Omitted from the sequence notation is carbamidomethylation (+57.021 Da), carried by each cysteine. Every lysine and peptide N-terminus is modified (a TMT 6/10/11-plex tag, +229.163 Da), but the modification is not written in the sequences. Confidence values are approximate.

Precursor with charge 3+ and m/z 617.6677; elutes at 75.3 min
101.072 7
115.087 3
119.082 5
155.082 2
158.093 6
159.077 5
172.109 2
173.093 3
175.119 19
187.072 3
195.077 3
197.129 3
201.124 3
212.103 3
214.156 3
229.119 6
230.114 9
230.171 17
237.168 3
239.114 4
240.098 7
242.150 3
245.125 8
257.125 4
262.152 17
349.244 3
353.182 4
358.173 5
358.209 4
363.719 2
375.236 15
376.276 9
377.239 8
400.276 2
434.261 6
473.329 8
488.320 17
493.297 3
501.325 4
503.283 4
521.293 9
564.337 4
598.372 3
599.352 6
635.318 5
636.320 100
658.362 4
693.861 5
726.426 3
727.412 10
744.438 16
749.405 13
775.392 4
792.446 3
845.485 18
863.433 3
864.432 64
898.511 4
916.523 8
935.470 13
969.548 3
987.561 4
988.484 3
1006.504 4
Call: FGSDLDAATQQLLSR
Reliability: confident
Not ruled out: -
Monoisotopic mass: 1849.9737 Da
Matched intensity: 84%
Cleavages seen: 13 of 14
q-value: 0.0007
From protein: ATP synthase F(1) complex subunit alpha, mitochondrial (Atp5f1a, Q03265)
Position in protein: 449-463
Taxon: Mus musculus
Precursor neutral mass: 1849.981 Da
Order taken from the database: none
Assignments: b4 (636.320) | b6 (864.432) | y1 (175.119) | y7 (845.485) | y4 (488.320) | y2 (262.152) | cleaved tag (230.171) | y6 (744.438) | y3 (375.236) | b5 (749.405) | b7 (935.470) | y6-NH3 (727.412) | b3 (521.293) | internal TQ (230.114) | b1 (377.239) | y8 (916.523) | y2-NH3 (245.125) | immonium Q (101.072) | b2 (434.261) | y1-NH3 (158.093) | internal DL (229.119) | y5-NH3 (599.352) | internal TQQ (358.173) | internal DA-CO (159.077) | b3-H2O (503.283) | internal QQ (257.125) | b8 (1006.504) | y9 (987.561) | y3-NH3 (358.209) | y8-H2O (898.511) | internal DA (187.072) | internal LS (201.124) | internal TQ-H2O (212.103) | a1 (349.244) | y5-H2O (598.372) | internal QL-CO (214.156) | internal QL (242.150) | a3 (493.297) | y9-H2O (969.548) | y6-H2O (726.426) | internal AT (173.093) | y6-H2O²⁺ (363.719) | internal AT-H2O (155.082)

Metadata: The sample was sourced from Mus musculus. Conditions of this sample: material: skeletal muscle. Digestion protease: trypsin. Instrument of acquisition: Q Exactive HF.